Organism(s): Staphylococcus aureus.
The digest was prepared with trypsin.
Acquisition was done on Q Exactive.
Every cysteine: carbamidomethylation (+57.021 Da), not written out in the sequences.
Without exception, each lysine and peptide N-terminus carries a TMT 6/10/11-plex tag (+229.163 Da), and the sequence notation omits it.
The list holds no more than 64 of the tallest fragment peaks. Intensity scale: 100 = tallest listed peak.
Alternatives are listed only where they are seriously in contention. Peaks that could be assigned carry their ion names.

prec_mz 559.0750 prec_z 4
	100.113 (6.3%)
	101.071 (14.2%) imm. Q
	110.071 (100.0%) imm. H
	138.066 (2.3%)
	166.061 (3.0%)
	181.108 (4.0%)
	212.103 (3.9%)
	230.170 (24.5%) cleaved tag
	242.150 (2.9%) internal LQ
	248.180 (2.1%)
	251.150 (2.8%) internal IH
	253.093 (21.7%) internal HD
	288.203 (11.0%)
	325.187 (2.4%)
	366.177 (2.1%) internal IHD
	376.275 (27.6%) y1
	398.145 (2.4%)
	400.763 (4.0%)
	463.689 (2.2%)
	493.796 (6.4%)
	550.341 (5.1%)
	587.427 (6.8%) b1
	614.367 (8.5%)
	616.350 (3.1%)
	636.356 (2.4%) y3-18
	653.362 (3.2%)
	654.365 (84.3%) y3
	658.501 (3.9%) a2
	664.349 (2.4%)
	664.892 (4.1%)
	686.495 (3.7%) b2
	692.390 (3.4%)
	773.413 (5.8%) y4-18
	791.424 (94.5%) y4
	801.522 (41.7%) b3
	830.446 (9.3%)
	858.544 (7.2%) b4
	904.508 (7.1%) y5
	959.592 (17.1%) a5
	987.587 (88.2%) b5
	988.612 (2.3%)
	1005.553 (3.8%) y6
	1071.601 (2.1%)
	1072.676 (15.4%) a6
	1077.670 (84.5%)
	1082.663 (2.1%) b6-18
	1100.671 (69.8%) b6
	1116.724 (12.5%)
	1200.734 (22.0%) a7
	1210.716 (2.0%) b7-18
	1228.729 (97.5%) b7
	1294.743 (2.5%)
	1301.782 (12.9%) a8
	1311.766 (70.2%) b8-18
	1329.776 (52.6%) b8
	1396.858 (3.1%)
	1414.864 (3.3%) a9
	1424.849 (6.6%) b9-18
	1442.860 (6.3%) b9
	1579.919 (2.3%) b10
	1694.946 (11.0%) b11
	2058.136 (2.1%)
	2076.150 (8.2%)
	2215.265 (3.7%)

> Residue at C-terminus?
Lysine [K].

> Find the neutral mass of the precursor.
It is 2232.271 Da, since (m/z − 1.00728) × 4 gives that value.

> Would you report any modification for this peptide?
No reportable modification.

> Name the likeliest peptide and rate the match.
KVDGELQTIHDYK, 0.99

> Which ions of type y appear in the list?
y1, y3, y4, y5 and y6.

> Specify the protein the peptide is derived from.
FMN-binding glutamate synthase family protein (GQX37_11550, A0A850G0I0), residues 511 to 523 (shared; other genes: 11).

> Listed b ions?
b1, b2, b3, b4, b5, b6, b7, b8, b9, b10 and b11.

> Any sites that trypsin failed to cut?
Yes: after K1 (1 in all).